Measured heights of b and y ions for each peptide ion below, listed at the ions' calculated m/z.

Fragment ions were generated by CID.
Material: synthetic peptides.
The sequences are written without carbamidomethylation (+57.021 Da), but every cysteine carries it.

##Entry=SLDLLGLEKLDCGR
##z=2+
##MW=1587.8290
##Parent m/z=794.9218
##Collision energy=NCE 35
232.140 0.7 [y2]
316.150 20.2 [b3]
392.171 44.7 [y3]
429.234 11.4 [b4]
439.213 1.5 [y7(2+)]
485.284 0.4 [b9(2+)]
507.198 15.5 [y4]
524.266 16.2 [y9(2+)]
542.318 4.7 [b5]
580.808 20.7 [y10(2+)]
599.340 6.5 [b6]
620.282 24.6 [y5]
637.350 40.5 [y11(2+)]
679.355 1.2 [b12(2+)]
694.864 21.0 [y12(2+)]
707.866 1.4 [b13(2+)]
712.424 7.8 [b7]
748.377 34.4 [y6]
751.406 5.1 [y13(2+)]
841.467 6.7 [b8]
877.420 38.5 [y7]
969.562 2.7 [b9]
990.504 19.6 [y8]
1047.525 100.0 [y9]
1082.646 9.9 [b10]
1160.609 23.4 [y10]
1197.672 31.2 [b11]
1273.693 3.1 [y11]
1357.703 1.7 [b12]
1388.720 2.4 [y12]
1414.725 1.5 [b13]
//

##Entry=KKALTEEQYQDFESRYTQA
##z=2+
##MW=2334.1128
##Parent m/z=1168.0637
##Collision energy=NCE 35
328.234 0.4 [b3]
441.318 4.2 [b4]
482.225 0.9 [y4]
542.366 4.8 [b5]
546.290 0.2 [b9(2+)]
610.320 0.6 [b10(2+)]
622.781 0.3 [y10(2+)]
638.326 7.7 [y5]
671.409 12.5 [b6]
704.312 1.6 [y11(2+)]
725.358 44.4 [y6]
741.367 0.3 [b12(2+)]
800.451 15.6 [b7]
849.404 0.9 [b14(2+)]
854.400 16.5 [y7]
897.384 1.0 [y14(2+)]
927.455 14.2 [b15(2+)]
928.510 19.4 [b8]
1001.469 100.0 [y8]
1004.450 5.6 [y16(2+)]
1008.987 16.3 [b16(2+)]
1039.969 2.3 [y17(2+)]
1059.510 29.2 [b17(2+)]
1091.573 22.7 [b9]
1104.016 43.1 [y18(2+)]
1116.496 43.0 [y9]
1123.540 93.2 [b18(2+)]
1219.632 20.5 [b10]
1244.554 28.6 [y10]
1334.659 64.9 [b11]
1407.618 35.7 [y11]
1481.727 11.9 [b12]
1535.676 25.2 [y12]
1610.770 29.6 [b13]
1664.719 28.7 [y13]
1697.802 4.4 [b14]
1793.761 20.6 [y14]
1853.903 3.8 [b15]
1894.809 24.8 [y15]
//

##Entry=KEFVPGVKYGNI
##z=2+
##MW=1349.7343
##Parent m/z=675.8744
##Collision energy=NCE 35
246.145 0.4 [y2]
258.145 10.6 [b2]
303.166 0.2 [y3]
347.200 0.1 [y6(2+)]
375.711 0.1 [y7(2+)]
379.216 0.1 [b7(2+)]
405.213 2.1 [b3]
424.237 1.1 [y8(2+)]
443.263 0.1 [b8(2+)]
466.230 1.5 [y4]
473.771 0.4 [y9(2+)]
504.282 29.7 [b4]
524.795 0.9 [b9(2+)]
547.306 0.1 [y10(2+)]
553.306 0.6 [b10(2+)]
594.325 8.1 [y5]
601.334 2.0 [b5]
610.327 5.5 [b11(2+)]
658.356 2.2 [b6]
693.393 0.9 [y6]
750.414 3.0 [y7]
757.424 7.4 [b7]
847.467 100.0 [y8]
885.519 4.7 [b8]
946.536 6.3 [y9]
1048.583 0.9 [b9]
1093.604 7.8 [y10]
1105.604 1.0 [b10]
1219.647 0.1 [b11]
1222.647 7.1 [y11]
//

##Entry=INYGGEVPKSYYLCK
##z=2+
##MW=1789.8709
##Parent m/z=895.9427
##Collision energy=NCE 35
307.143 5.4 [y2]
391.198 1.5 [b3]
420.228 3.2 [y3]
448.219 0.5 [b4]
481.244 0.2 [y7(2+)]
505.241 0.8 [b5]
523.269 0.2 [b10(2+)]
529.771 1.4 [y8(2+)]
579.305 1.5 [y9(2+)]
583.291 5.6 [y4]
634.283 4.1 [b6]
643.826 0.7 [y10(2+)]
672.337 3.7 [y11(2+)]
686.333 1.1 [b12(2+)]
700.848 10.1 [y12(2+)]
733.352 10.1 [b7]
746.354 4.2 [y5]
782.379 46.3 [y13(2+)]
822.890 1.9 [b14(2+)]
830.404 2.9 [b8]
833.386 13.4 [y6]
839.401 14.8 [y14(2+)]
958.499 0.5 [b9]
961.481 2.3 [y7]
1045.531 1.6 [b10]
1058.534 100.0 [y8]
1157.602 21.5 [y9]
1208.595 4.0 [b11]
1286.645 3.9 [y10]
1343.666 7.5 [y11]
1371.658 5.0 [b12]
1400.688 12.4 [y12]
1484.742 8.1 [b13]
1563.751 5.3 [y13]
1644.773 3.6 [b14]
1677.794 0.2 [y14]
//

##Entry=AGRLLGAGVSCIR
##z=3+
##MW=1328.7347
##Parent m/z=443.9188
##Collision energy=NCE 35
129.066 1.6 [b2]
143.087 0.1 [b3(2+)]
175.119 3.6 [y1]
199.629 1.8 [b4(2+)]
224.620 0.5 [y3(2+)]
256.171 0.9 [b5(2+)]
268.136 15.1 [y4(2+)]
285.167 2.6 [b3]
288.203 7.5 [y2]
317.671 10.5 [y5(2+)]
320.200 7.7 [b7(2+)]
346.181 7.8 [y6(2+)]
348.711 9.4 [b8(2+)]
381.700 3.5 [y7(2+)]
398.245 49.0 [b9(2+)]
398.251 49.0 [b4]
410.211 3.7 [y8(2+)]
441.761 0.1 [b10(2+)]
448.234 4.4 [y3]
511.335 4.6 [b5]
521.777 3.9 [b11(2+)]
535.266 100.0 [y4]
568.357 4.0 [b6]
578.319 3.0 [b12(2+)]
601.345 0.7 [y11(2+)]
634.334 6.6 [y5]
639.394 14.8 [b7]
691.356 8.7 [y6]
696.415 20.0 [b8]
762.393 0.3 [y7]
795.484 6.7 [b9]
819.414 0.8 [y8]
882.516 0.3 [b10]
1042.546 0.1 [b11]
//

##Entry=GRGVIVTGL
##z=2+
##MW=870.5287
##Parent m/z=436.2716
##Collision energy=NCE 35
132.102 6.4 [y1]
189.123 34.4 [y2]
214.130 0.7 [b2]
242.156 0.4 [b5(2+)]
271.151 0.4 [b3]
290.171 77.7 [y3]
342.214 3.5 [b7(2+)]
370.724 31.4 [b8(2+)]
389.239 19.1 [y4]
407.761 1.1 [y8(2+)]
483.304 23.2 [b5]
502.324 5.0 [y5]
582.372 100.0 [b6]
601.392 0.1 [y6]
658.413 2.7 [y7]
683.420 66.9 [b7]
740.441 28.0 [b8]
//

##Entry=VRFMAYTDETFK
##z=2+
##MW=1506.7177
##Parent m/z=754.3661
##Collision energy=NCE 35
256.177 3.8 [b2]
294.181 12.0 [y2]
395.229 15.1 [y3]
403.245 1.4 [b3]
435.221 0.6 [b7(2+)]
452.208 0.3 [y7(2+)]
492.734 1.9 [b8(2+)]
524.271 40.2 [y4]
534.286 7.0 [b4]
553.247 0.6 [y9(2+)]
557.255 2.6 [b9(2+)]
605.323 12.7 [b5]
607.779 4.1 [b10(2+)]
639.298 6.0 [y5]
681.313 1.9 [b11(2+)]
704.832 4.4 [y11(2+)]
740.346 13.8 [y6]
768.386 18.8 [b6]
869.434 11.2 [b7]
903.409 9.8 [y7]
974.447 9.3 [y8]
984.461 100.0 [b8]
1105.487 4.8 [y9]
1113.503 38.2 [b9]
1214.551 32.9 [b10]
1252.555 16.1 [y10]
1361.620 31.0 [b11]
//

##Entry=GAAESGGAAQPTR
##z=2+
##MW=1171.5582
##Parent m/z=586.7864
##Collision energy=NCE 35
175.119 1.5 [y1]
200.103 3.1 [b3]
276.167 1.1 [y2]
322.180 0.2 [y6(2+)]
329.146 8.0 [b4]
373.219 100.0 [y3]
379.201 0.1 [y8(2+)]
416.178 9.3 [b5]
422.717 1.2 [y9(2+)]
473.199 8.4 [b6]
487.239 4.4 [y10(2+)]
501.278 44.1 [y4]
522.757 15.3 [y11(2+)]
530.221 3.9 [b7]
558.276 0.8 [y12(2+)]
572.315 40.8 [y5]
601.258 10.3 [b8]
643.352 9.8 [y6]
672.295 30.9 [b9]
700.374 18.7 [y7]
757.395 32.6 [y8]
800.353 73.2 [b10]
844.427 36.7 [y9]
897.406 1.8 [b11]
973.470 4.1 [y10]
998.454 6.9 [b12]
1044.507 0.6 [y11]
//

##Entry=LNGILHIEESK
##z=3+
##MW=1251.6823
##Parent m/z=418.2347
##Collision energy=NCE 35
147.113 1.9 [y1]
182.097 0.4 [y3(2+)]
228.134 13.8 [b2]
234.145 22.2 [y2]
285.156 5.5 [b3]
303.161 12.2 [y5(2+)]
324.695 1.1 [b6(2+)]
363.187 2.9 [y3]
371.690 8.4 [y6(2+)]
381.237 14.4 [b7(2+)]
398.240 8.2 [b4]
428.232 62.6 [y7(2+)]
484.774 6.7 [y8(2+)]
492.230 3.4 [y4]
510.280 12.3 [b9(2+)]
511.324 4.3 [b5]
513.285 100.0 [y9(2+)]
570.306 63.1 [y10(2+)]
605.314 12.2 [y5]
648.383 1.2 [b6]
742.373 1.4 [y6]
761.467 0.1 [b7]
855.457 1.8 [y7]
890.509 0.3 [b8]
968.541 0.2 [y8]
//